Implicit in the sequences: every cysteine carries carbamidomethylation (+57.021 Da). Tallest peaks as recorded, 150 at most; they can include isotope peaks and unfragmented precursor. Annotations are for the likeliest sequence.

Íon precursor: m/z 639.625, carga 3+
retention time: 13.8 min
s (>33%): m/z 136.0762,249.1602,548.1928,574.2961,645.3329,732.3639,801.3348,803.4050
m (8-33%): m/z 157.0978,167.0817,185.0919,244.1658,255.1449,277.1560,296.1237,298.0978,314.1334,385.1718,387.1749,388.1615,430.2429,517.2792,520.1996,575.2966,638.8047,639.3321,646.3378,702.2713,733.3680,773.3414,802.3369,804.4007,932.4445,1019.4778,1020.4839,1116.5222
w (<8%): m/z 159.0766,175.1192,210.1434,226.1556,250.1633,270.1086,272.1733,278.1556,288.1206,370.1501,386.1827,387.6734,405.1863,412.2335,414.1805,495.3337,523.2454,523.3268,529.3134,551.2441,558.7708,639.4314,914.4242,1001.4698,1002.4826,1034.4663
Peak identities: 175.1192 y1+, 272.1733 y2+, 430.2429 y4+, 517.2792 y5+, 574.2961 y6+, 645.3329 y7+, 732.3639 y8+, 803.4050 y9+, 932.4445 y10+, 1019.4778 y11+, 1116.5222 y12+, 558.7708 y12++, 388.1615 b3+, 548.1928 b4+, 702.2713 b6+, 801.3348 b7+, 255.1449 y2-NH3+, 412.2335 y4-H2O+, 914.4242 y10-H2O+, 1001.4698 y11-H2O+, 370.1501 b3-H2O+, 520.1996 a4+, 773.3414 a7+, 157.0978 int GV, 159.0766 int AS, 167.0817 int PS-H2O, 185.0919 int PS, 270.1086 int SEA-H2O, 288.1206 int SEA, 296.1237 int PSE-H2O, 298.0978 int HC, 314.1334 int PSE, 385.1718 int PSEA, 414.1805 int CPGV, 136.0762 Imm-Y, 575.2966 y6+ isotope, 646.3378 y7+ isotope, 733.3680 y8+ isotope, 802.3369 b7+ isotope, 1020.4839 y11+ isotope
Ranked matches:
1) SYHCPGVPSEASAGSGTPR 99%
Chemical formula: C79H121N25O29S
Calculated mass: 1915.8483 Da
Share of listed intensity explained: 82%
Cleavages seen: 14 of 18
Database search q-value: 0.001
Source protein: Prolyl hydroxylase EGLN2 (EGLN2, Q96KS0)
Position in protein: 47-65
Organism: Homo sapiens
Residues the ladder does not order: S1-H3, P5-G6, G16-T17

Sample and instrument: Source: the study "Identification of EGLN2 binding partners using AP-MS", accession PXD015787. Source organism: Homo sapiens. Recorded for this sample: material: cell lysate GST pull-down; extract: GST affinity purification, tryptic peptides. The protein sample was treated with trypsin for digestion. Instrument: Q Exactive, HCD.